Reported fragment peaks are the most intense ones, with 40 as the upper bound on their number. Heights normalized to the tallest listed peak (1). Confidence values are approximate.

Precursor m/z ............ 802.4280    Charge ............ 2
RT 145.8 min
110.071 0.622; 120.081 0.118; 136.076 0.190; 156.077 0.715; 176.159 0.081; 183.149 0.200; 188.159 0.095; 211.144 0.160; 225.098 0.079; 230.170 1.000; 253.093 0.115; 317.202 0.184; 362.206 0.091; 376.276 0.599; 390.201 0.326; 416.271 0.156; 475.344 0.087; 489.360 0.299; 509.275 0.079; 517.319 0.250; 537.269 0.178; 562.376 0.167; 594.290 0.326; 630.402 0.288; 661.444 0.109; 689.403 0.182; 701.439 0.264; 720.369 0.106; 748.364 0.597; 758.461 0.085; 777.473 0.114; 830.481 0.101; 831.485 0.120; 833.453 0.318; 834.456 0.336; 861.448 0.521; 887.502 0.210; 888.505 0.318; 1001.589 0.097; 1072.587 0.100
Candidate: (tmt)-C(cam)FGPGLPLYTLH
How sure: 99%
Competing matches: nothing close
PTMs: a TMT 6/10/11-plex tag on the N-terminus and carbamidomethylation on C1; Molecular formula: C73[13C]4H115N16[15N]O18S; Monoisotopic mass: 1602.8431 Da; Matched intensity: 55%; Measured neutral mass: 1602.841 Da; Cleavage: one end was not made by the enzyme; Order taken from the database: P4-G5, P7-L11
Identified fragments:
mz,ion
230.170,intact tag
156.077,y(1)+
110.071,immonium H
748.364,b(5)+
861.448,b(6)+
834.456,a(6)+ isotope
390.201,b(1)+
594.290,b(3)+
833.453,a(6)+
136.076,immonium Y
537.269,b(2)+
120.081,immonium F
720.369,a(5)+
362.206,a(1)+
509.275,a(2)+

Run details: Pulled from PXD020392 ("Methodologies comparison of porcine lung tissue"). Taxon: Sus scrofa domesticus. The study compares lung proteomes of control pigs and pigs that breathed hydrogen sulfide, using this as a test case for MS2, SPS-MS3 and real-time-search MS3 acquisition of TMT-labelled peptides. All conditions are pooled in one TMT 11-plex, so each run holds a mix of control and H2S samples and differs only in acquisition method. The sample: material: lung tissue; tmt mix: control and hydrogen sulfide inhalation lung samples; fraction: fraction 4. The enzyme used for digestion was trypsin. Acquisition details: instrument Orbitrap Fusion Lumos, fragmentation HCD.